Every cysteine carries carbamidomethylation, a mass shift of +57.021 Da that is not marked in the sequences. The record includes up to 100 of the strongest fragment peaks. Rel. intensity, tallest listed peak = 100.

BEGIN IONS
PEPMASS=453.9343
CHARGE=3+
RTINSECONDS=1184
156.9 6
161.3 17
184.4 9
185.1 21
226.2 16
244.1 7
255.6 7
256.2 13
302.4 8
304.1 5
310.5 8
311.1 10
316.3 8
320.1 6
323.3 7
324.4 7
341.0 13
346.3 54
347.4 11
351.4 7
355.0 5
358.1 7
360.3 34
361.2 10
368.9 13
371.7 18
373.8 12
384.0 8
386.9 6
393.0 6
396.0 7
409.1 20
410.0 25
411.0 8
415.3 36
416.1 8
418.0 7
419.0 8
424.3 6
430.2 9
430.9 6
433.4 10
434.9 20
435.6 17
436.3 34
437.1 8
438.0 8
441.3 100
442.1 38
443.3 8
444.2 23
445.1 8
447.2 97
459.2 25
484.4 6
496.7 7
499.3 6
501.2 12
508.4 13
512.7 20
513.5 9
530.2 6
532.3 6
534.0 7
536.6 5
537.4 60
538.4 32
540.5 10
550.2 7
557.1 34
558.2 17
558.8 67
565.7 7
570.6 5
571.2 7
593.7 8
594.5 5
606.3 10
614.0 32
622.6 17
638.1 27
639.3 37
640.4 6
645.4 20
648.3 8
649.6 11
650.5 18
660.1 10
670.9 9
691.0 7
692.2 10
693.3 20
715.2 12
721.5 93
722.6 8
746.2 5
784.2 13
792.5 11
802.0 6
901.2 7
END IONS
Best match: DKGAEITSVIAKK
Confidence in the match: 0.99
Mass error: +3.0 ppm
Intensity explained: 25%
Backbone bonds with an ion: 7 of 12
Species: Trichococcus patagoniensis
Precursor neutral mass: 1358.781 Da
Order not fixed by the main ion series: D1-K2, A4-E5, S8-V9, A11-K13
Explained peaks:
244.1	b2
323.3	y6^2+
346.3	y3
358.1	b7^2+
373.8	y7^2+
430.2	y8^2+
441.3	y4-18
442.1	y4-18 iso1
459.2	y4
501.2	b5
530.2	y10^2+
558.8	y11^2+
614.0	b6 or y12-18^2+
645.4	y6
715.2	b7

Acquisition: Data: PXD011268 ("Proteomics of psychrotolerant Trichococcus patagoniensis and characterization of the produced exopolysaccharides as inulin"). Organism of origin: Trichococcus patagoniensis. The study examines cold adaptation in the psychrotolerant bacterium Trichococcus patagoniensis, which grows best at 30 °C but can grow below 0 °C and produces exopolysaccharide in the cold. Proteomes of cells grown at 0 °C and 30 °C were compared in quadruplicate cultures. Each sample was split into 4 gel slices, and the exopolysaccharide was characterised. Recorded for this sample: strain: DSM 18806T; material: cells; treatment: growth at 30 °C; extract: French press lysate, in-gel tryptic digest; fraction: gel slice c. The proteins were cleaved with trypsin. Acquired on LTQ Orbitrap with CID. Fragment masses are of low resolution, good to about 0.5 m/z.